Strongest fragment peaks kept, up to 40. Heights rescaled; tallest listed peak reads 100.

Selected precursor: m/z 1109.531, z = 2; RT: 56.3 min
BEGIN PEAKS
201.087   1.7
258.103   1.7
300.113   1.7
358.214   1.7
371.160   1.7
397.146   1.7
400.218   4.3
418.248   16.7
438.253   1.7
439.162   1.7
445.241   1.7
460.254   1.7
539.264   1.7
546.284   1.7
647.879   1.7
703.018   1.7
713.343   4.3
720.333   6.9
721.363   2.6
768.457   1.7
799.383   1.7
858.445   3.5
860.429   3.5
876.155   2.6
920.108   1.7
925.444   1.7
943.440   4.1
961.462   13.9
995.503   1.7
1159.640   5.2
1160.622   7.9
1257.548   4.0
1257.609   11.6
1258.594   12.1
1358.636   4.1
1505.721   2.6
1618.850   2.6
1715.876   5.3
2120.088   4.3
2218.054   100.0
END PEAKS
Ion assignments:
439.16	y3
720.33	y6
1257.61	y11
1358.64	y12
1505.72	y13
1715.88	y15
858.45	y15²⁺
713.34	b8
860.43	b9
961.46	b10
1159.64	y11-H3PO4
943.44	b10-H2O
2218.05	precursor
358.21	internal-PIF
First choice: SGEAASPIFTPPQSQPLAS[Phospho]PR
Reliability: 0.90
PTMs: phosphorylation on S19
Formula: C94H149N26O34P
Calculated monoisotopic mass: 2217.0467 Da
Share of listed intensity explained: 66%
Backbone bonds with an ion: 6 of 20
Measured neutral mass: 2217.047 Da
Order not fixed by the main ion series: S1-S6, P7-I8, P11-Q15, P16-A18, S19-R21

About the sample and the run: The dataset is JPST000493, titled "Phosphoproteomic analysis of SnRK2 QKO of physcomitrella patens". Phosphopeptide analysis by LC-MS/MS on a TripleTOF 5600; identification with Mascot and label-free quantification with Skyline. Protease for the digest: trypsin. The instrument in this experiment was TripleTOF 5600.